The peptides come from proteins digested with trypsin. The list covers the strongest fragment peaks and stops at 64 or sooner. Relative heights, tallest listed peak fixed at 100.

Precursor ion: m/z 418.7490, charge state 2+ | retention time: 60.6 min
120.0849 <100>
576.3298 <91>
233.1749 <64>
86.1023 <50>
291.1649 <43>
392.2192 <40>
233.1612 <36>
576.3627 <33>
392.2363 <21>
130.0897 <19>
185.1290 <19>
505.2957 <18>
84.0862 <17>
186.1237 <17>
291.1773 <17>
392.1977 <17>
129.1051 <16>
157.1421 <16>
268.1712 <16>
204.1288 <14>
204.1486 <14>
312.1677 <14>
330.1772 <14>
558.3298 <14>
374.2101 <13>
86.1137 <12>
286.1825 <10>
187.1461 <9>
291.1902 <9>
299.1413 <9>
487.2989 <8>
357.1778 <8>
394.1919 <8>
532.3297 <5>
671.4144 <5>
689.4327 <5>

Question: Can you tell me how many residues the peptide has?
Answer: The peptide has 8 residues.

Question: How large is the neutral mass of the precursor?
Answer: 835.483 Da, found by subtracting 1.00728 from the m/z and multiplying the difference by 2.

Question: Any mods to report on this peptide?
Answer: No, nothing to report.

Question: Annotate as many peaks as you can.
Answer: y2-18 at 186.1237, a2 at 233.1612, y3 at 291.1649, y4-18 at 374.2101, y4 at 392.2192, y5 at 505.2957, y6-18 at 558.3298, y6 at 576.3298, y7-18 at 671.4144, y7 at 689.4327

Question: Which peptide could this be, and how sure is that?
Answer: FIAITSGK, very high

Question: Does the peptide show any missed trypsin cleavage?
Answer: Zero.